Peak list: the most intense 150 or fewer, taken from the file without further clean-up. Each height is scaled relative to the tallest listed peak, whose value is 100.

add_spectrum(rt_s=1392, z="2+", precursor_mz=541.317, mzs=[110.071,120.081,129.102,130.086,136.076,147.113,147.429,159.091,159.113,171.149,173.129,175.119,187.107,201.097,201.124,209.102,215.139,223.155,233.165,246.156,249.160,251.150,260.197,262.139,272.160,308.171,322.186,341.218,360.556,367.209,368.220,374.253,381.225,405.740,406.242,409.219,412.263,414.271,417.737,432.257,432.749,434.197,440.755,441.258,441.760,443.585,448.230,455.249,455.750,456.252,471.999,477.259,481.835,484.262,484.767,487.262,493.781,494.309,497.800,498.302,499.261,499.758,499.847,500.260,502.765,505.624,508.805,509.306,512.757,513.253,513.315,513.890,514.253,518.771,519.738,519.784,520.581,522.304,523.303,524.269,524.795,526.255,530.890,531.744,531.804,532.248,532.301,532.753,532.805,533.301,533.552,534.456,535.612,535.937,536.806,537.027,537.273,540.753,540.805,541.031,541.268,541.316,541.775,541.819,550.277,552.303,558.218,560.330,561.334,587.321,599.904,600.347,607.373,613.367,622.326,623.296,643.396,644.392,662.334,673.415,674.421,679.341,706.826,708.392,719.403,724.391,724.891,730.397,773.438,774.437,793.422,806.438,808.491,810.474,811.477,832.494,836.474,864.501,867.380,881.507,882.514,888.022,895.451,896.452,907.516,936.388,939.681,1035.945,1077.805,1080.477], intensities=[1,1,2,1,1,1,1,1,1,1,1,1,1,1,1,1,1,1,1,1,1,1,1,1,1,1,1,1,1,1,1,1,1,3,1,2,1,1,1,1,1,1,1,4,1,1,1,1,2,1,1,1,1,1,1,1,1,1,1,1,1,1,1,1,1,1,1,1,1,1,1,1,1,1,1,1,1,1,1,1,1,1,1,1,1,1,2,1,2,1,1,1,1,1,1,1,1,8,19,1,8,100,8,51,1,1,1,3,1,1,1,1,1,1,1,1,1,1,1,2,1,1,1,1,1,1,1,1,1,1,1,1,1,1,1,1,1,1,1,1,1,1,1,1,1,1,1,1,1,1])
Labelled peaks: 175.12 (y1+ +R), 246.16 (y2+ +A), 374.25 (y3+ +K), 560.33 (y4+ +W), 673.42 (y5+ +I), 810.47 (y6+ +H), 405.74 (y6++), 881.51 (y7+ +A), 441.26 (y7++), 497.80 (y8++ +L), 201.12 (b2+ +SL), 272.16 (b3+ +A), 409.22 (b4+ +H), 522.30 (b5+ +I), 836.47 (b7+ +WK), 907.52 (b8+ +A), 432.75 (y7-NH3++), 173.13 (a2+), 381.23 (a4+), 494.31 (a5+), 541.32 (parent++), 209.10 (int AH), 223.16 (int HI-CO), 251.15 (int HI), 322.19 (int LAH), 110.07 (immonium H), 159.09 (immonium W), 406.24 (y6++ isotope), 441.76 (y7++ isotope), 498.30 (y8++ isotope), 523.30 (b5+ isotope), 541.82 (parent++ isotope), 561.33 (y4+ isotope), 674.42 (y5+ isotope), 811.48 (y6+ isotope), 882.51 (y7+ isotope)
Candidate peptides:
* SLAHIWKAR (99%)
Modifications: none
Formula: C50H80N16O11
Calculated mass: 1080.6192 Da
Share of listed intensity explained: 69%
Backbone bonds with an ion: 8 of 8
Residues whose order the peaks leave open: none

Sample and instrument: Recorded for this sample: run type: standard. Fragmentation | HCD. Material: synthetic peptides.